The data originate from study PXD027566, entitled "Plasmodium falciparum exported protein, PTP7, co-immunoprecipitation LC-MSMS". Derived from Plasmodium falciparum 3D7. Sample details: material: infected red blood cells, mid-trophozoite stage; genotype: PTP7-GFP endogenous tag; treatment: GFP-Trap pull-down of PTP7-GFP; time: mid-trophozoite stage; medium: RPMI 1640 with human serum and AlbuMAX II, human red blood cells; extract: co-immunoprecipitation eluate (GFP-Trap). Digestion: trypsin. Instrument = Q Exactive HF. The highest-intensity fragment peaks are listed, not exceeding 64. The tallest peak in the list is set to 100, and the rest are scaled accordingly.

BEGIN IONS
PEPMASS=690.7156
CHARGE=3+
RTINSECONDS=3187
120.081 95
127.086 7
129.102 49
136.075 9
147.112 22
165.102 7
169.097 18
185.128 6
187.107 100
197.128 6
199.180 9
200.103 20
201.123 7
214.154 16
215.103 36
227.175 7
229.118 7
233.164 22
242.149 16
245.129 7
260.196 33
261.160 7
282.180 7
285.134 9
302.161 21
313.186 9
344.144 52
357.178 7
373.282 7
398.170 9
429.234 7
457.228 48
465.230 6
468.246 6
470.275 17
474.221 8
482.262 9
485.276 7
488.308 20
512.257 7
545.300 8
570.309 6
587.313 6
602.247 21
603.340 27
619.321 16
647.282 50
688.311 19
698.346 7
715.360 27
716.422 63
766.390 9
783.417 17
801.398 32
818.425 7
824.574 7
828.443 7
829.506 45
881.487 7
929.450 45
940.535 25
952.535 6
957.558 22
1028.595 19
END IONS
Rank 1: DVTEKDIQLAQIIDDILK, probability 99%
Mods: none
Formula: C91H156N22O32
Calculated monoisotopic mass: 2069.1256 Da
Precursor mass error: -0.3 ppm
Share of listed intensity explained: 65%
Source protein: 4a-hydroxytetrahydrobiopterin dehydratase (PF3D7_1108300, C6S3E6)
Residues: 78-95
Neutral mass: 2069.125 Da
Order not fixed by the main ion series: D1-V2, T3-D6
Peak identities: {"y(1)": 147.112, "y(2)": 260.196, "y(3)": 373.282, "y(4)": 488.308, "y(5)": 603.340, "y(6)": 716.422, "y(7)": 829.506, "y(8)": 957.558, "y(9)": 1028.595, "b(2)": 215.103, "b(6)": 688.311, "b(7)": 801.398, "b(8)": 929.450, "b(8)^2": 465.230, "y(1)-18": 129.102, "y(8)-17": 940.535, "y(8)-18^2": 470.275, "b(14)-17^2": 783.417, "a(2)": 187.107, "int(LA)": 185.128, "int(II-28)": 199.180, "int(AQ)": 200.103, "int(VT)": 201.123, "int(IQ-28)": 214.154, "int(II)": 227.175, "int(DI)": 229.118, "int(IQ)": 242.149, "int(QLA)": 313.186, "int(IDD)": 344.144, "int(DIQ)": 357.178, "int(IIDD)": 457.228, "int(TEKD)": 474.221}